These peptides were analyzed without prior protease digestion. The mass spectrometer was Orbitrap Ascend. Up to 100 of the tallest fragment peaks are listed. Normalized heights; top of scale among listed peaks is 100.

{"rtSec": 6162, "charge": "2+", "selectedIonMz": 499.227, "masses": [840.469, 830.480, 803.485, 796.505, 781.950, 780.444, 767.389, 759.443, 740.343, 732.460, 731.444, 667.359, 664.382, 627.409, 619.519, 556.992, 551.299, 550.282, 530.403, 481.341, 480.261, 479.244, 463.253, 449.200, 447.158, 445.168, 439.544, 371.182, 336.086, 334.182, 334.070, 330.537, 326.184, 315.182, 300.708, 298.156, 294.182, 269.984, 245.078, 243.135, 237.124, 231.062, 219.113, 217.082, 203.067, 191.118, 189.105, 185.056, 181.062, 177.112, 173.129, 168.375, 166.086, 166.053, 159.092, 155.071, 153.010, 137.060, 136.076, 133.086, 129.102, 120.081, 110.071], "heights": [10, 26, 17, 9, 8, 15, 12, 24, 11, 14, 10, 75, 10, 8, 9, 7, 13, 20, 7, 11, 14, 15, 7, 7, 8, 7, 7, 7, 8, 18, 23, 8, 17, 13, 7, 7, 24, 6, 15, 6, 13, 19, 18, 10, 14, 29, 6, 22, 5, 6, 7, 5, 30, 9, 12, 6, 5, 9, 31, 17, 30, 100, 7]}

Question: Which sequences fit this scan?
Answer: DDCLAWKF
Reliability: 99%
Other contenders: none close

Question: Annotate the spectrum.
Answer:
* 120.081 = F immonium
* 159.092 = W immonium
* 166.086 = y1
* 203.067 = a2
* 231.062 = b2
* 294.182 = y2
* 334.070 = b3
* 447.158 = b4
* 480.261 = y3
* 551.299 = y4
* 664.382 = y5
* 767.389 = y6

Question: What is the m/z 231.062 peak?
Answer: You are looking at b2 at m/z 231.062, which corresponds to the first 2 residues (DD), charge 1+.